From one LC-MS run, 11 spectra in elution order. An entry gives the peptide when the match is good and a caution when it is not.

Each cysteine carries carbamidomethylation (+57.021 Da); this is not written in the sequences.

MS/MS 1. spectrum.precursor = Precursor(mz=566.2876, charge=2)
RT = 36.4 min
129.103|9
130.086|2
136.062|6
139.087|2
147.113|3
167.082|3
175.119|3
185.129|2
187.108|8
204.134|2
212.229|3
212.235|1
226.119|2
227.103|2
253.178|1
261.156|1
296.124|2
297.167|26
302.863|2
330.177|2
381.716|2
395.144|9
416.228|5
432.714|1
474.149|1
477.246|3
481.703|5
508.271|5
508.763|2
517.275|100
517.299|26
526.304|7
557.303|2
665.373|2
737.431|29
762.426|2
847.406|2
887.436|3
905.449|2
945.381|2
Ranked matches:
1. RGT(ph)PPLTPGR | 0.60
Peak annotations:
  175.119 y1
  297.167 b3-H3PO4
  395.144 b3
  517.299 parent-H3PO4++
  526.304 y5-NH3
  737.431 y7

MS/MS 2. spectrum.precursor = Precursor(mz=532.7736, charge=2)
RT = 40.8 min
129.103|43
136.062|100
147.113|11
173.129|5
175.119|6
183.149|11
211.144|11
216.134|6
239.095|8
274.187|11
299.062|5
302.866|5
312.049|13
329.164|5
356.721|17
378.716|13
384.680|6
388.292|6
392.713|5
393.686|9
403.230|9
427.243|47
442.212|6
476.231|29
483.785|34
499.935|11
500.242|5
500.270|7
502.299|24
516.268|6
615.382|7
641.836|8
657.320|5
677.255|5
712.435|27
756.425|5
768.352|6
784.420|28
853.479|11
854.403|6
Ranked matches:
1. IPSS(ph)PDLKK | 0.60
2. IPS(ph)SPDLKK | 0.40
Source protein: Potassium voltage-gated channel subfamily A member 2 (KCNA2, P16389)
Peak annotations (first sequence):
  129.103 y1-H2O
  147.113 y1
  183.149 a2
  211.144 b2
  378.716 y7-H3PO4++
  388.292 y3
  427.243 y8-H3PO4++
  476.231 y8++
  483.785 parent-H3PO4++
  677.255 b6
  756.425 y7-H3PO4
  853.479 y8-H3PO4
  854.403 y7

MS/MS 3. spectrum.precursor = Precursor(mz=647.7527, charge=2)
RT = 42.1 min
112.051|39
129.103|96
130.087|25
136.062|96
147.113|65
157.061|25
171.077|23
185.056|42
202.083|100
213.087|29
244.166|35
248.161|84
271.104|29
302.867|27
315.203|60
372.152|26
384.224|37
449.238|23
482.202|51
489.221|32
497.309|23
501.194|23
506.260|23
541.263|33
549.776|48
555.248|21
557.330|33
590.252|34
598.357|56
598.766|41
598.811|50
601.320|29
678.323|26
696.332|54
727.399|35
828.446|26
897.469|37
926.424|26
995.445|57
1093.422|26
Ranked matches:
1. SNS(ph)TETLS(ph)PAK | 0.99
Mods: phosphorylation on S3 and phosphorylation on S8; Calculated monoisotopic mass: 1293.4891 Da; Source protein: Disintegrin and metalloproteinase domain-containing protein 22 (ADAM22, Q9P0K1)
Peak annotations:
  129.103 y1-H2O
  130.087 y1-NH3
  147.113 y1
  185.056 b2-NH3
  202.083 b2
  271.104 b3-H3PO4
  315.203 y3
  372.152 b4-H3PO4
  384.224 y4-H3PO4
  482.202 y4
  497.309 y5-H3PO4
  501.194 b5-H3PO4
  555.248 y10-H3PO4++
  598.357 y6-H3PO4
  598.766 parent-H3PO4++
  678.323 y6-H2O
  696.332 y6
  727.399 y7-H3PO4
  828.446 y8-H3PO4
  926.424 y8
  995.445 y9-H3PO4
  1093.422 y9

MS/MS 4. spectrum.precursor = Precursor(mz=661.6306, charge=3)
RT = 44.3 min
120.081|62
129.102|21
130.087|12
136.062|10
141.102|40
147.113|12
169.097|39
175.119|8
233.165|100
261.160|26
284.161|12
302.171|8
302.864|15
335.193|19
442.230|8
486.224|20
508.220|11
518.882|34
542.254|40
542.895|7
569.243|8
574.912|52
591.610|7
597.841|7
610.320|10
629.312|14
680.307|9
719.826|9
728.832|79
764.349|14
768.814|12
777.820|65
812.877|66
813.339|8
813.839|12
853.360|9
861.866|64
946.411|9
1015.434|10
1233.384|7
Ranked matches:
1. LFPAPSEKS(ph)HEETDSTK | 0.85
2. LFPAPSEKSHEET(ph)DSTK | 0.10
Mods: phosphorylation on S9; Calculated monoisotopic mass: 1981.8670 Da; Source protein: Secretogranin-3 (SCG3, Q8WXD2)
Peak annotations (first sequence):
  120.081 immonium F
  129.102 y1-H2O
  130.087 y1-NH3
  141.102 internal PA-CO
  147.113 y1
  169.097 internal PA
  233.165 a2
  261.160 b2
  335.193 y3
  442.230 internal PSEK
  508.220 y9-H3PO4++
  574.912 y15+++
  610.320 internal PAPSEK
  680.307 y6
  728.832 y13-H3PO4++
  764.349 y14-H3PO4++
  768.814 y13-H2O++
  777.820 y13++
  812.877 y15-H3PO4++
  813.339 y14++
  813.839 y14++ 13C
  853.360 y15-NH3++
  861.866 y15++
  946.411 y8
  1015.434 y9-H3PO4

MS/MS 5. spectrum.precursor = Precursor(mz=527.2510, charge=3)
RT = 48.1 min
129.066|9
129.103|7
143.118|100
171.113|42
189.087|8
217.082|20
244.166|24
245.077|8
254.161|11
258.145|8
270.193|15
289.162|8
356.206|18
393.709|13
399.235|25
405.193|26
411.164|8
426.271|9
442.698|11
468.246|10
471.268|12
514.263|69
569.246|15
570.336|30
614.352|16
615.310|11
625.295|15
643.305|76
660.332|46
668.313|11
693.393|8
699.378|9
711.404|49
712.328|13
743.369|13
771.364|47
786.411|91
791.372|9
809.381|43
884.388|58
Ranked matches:
1. RLEDEQPSTLS(ph)PK | 0.99
Mods: phosphorylation on S11; Calculated monoisotopic mass: 1578.7291 Da; Source protein: Isoform 2 of Calcium-activated potassium channel subunit alpha-1 (KCNMA1, Q12791-2)
Peak annotations:
  129.103 y1-H2O
  189.087 internal ST
  217.082 internal ED-CO
  244.166 y2
  245.077 internal ED
  270.193 b2
  356.206 y7-H3PO4++
  399.235 b3
  405.193 y7++
  411.164 y3
  426.271 y4-H3PO4
  514.263 b4
  614.352 y6-H3PO4
  615.310 a5
  625.295 y5
  643.305 b5
  711.404 y7-H3PO4
  712.328 y6
  743.369 a6
  771.364 b6
  791.372 y7-H2O
  809.381 y7

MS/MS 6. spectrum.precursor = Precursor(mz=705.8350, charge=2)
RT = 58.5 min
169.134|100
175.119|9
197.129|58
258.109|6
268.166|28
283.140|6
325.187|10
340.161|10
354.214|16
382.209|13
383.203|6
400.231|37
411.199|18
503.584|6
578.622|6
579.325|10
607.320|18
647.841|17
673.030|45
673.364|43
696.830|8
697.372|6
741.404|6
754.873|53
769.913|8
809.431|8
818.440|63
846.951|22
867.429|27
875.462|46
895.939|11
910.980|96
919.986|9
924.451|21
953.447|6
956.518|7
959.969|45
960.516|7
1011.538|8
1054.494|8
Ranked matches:
1. QEVTGSSAVS(ph)PIR | 0.60
2. QEVTGS(ph)SAVSPIR | 0.15
3. QEVTGSS(ph)AVSPIR | 0.15
Source protein: Connector enhancer of kinase suppressor of ras 2 (CNKSR2, Q8WXI2)
Peak annotations (first sequence):
  175.119 y1
  258.109 b2
  696.830 parent-H2O++
  953.447 y9
  956.518 y10-H3PO4
  1054.494 y10

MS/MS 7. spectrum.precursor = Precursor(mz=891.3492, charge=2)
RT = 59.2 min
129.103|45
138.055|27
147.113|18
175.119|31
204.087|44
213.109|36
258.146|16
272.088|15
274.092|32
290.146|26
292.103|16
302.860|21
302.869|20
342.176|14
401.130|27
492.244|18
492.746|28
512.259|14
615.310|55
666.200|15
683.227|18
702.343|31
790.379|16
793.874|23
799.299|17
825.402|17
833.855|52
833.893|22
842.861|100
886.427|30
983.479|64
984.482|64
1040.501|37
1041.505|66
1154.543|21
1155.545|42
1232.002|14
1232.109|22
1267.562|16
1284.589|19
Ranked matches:
1. S(ph)SDEENGPPSSPDLDR | 0.50
2. SS(ph)DEENGPPSSPDLDR | 0.45
Source protein: Proline-rich AKT1 substrate 1 (AKT1S1, Q96B36)
Peak annotations (first sequence):
  175.119 y1
  272.088 b3-H3PO4
  290.146 y2
  401.130 b4-H3PO4
  492.244 y9++
  615.310 y5
  702.343 y6
  886.427 y8
  983.479 y9
  984.482 y9 13C
  1040.501 y10
  1154.543 y11

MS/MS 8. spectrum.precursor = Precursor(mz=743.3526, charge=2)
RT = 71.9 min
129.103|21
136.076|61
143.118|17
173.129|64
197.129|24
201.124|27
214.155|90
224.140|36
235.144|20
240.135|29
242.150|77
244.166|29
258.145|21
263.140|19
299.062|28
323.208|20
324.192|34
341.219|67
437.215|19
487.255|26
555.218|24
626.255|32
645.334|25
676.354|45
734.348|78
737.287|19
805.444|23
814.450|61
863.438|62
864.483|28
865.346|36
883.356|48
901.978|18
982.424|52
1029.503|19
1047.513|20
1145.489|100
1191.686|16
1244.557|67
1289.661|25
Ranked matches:
1. QLVYVEQAGSS(ph)PK | 0.90
2. QLVYVEQAGS(ph)SPK | 0.10
Mods: phosphorylation on S11; Calculated monoisotopic mass: 1484.6912 Da; Source protein: Rho GTPase-activating protein 39 (ARHGAP39, Q9C0H5)
Peak annotations (first sequence):
  129.103 y1-H2O
  136.076 immonium Y
  214.155 a2
  224.140 b2-H2O
  235.144 internal VY-CO
  242.150 b2
  244.166 y2
  263.140 internal VY
  323.208 b3-H2O
  324.192 b3-NH3
  341.219 b3
  487.255 b4-NH3
  555.218 y5
  626.255 y6
  734.348 parent-H2O++
  737.287 y7-NH3
  865.346 y8-H2O
  883.356 y8
  982.424 y9
  1047.513 y10-H3PO4
  1145.489 y10
  1244.557 y11

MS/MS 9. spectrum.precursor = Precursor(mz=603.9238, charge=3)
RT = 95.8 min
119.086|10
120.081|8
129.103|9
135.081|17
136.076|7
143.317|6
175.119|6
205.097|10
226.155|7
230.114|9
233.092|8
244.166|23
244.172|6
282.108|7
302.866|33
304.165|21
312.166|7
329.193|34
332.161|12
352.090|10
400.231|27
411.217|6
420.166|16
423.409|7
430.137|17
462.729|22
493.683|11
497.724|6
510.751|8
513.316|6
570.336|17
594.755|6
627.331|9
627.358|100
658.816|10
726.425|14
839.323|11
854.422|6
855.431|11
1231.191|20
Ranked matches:
1. S(ph)YVSSGEM(ox)M(ox)VGGLAPGR | 0.98
Mods: phosphorylation on S1, oxidation on M8 and oxidation on M9; Calculated monoisotopic mass: 1808.7474 Da; Source protein: Glial fibrillary acidic protein (GFAP, P14136)
Peak annotations:
  136.076 immonium Y
  175.119 y1
  233.092 b2-H3PO4
  312.166 y3-NH3
  329.193 y3
  332.161 b3-H3PO4
  400.231 y4
  430.137 b3
  510.751 y10++
  513.316 y5
  570.336 y6
  627.358 y7
  726.425 y8
  839.323 b8-H3PO4

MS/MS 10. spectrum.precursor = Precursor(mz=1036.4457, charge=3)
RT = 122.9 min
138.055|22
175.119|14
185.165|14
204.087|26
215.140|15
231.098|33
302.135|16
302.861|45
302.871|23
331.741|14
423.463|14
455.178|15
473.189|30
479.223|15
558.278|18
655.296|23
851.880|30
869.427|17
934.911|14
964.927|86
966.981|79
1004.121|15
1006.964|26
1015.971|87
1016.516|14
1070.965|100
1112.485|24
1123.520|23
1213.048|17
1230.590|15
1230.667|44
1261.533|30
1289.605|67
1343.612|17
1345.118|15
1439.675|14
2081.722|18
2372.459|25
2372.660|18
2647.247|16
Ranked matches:
1. ELDDISLT(ph)PDPEPTHEDPNYLM(ox)ANER | 0.85
Mods: phosphorylation on T8 and oxidation on M22; Calculated monoisotopic mass: 3106.3115 Da; Source protein: Protein RUFY3 (RUFY3, Q7L099)
Peak annotations:
  175.119 y1
  215.140 a2
  455.178 b4-H2O
  473.189 b4
  655.296 b6-H2O
  851.880 y14++
  869.427 b8-H3PO4
  964.927 y16++
  1070.965 y18++
  1112.485 y19-H3PO4++
  1123.520 y9
  1261.533 y21++

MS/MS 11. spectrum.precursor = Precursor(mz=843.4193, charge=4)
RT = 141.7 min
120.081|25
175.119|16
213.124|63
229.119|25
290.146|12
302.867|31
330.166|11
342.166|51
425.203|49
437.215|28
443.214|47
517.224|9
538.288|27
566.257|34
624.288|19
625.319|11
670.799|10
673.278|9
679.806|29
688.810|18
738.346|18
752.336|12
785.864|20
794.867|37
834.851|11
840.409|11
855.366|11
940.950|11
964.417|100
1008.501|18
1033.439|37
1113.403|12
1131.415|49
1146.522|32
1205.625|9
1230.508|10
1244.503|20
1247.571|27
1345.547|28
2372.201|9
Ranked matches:
1. ILDPNTGEPAPVLSSPPPADVSTFLAFPS(ph)PEK | 0.45
Peak annotations:
  120.081 immonium F
  785.864 y14-H2O++
  794.867 y14++
  840.409 b8
  855.366 y7
  1008.501 b10
  1205.625 y11-H3PO4

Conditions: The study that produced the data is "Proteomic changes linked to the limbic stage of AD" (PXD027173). The material is from Homo sapiens. Cryostat sections lysed in SDS/DTT, alkylated, ethanol precipitated; lysines chemically acetylated with NAS-d3 for global/acetylome, or Fe(III)-IMAC phosphopeptide enrichment; tryptic digestion; nanoLC C18 on Q Exactive HF-X, top20 or top15 DDA. Sample details: material: brain tissue, entorhinal cortex; clinical group: Alzheimer's disease (Braak stage III-IV); extract: Fe(III)-IMAC phosphopeptide enrichment. Digestion enzyme: trypsin. Peptides were fragmented with HCD.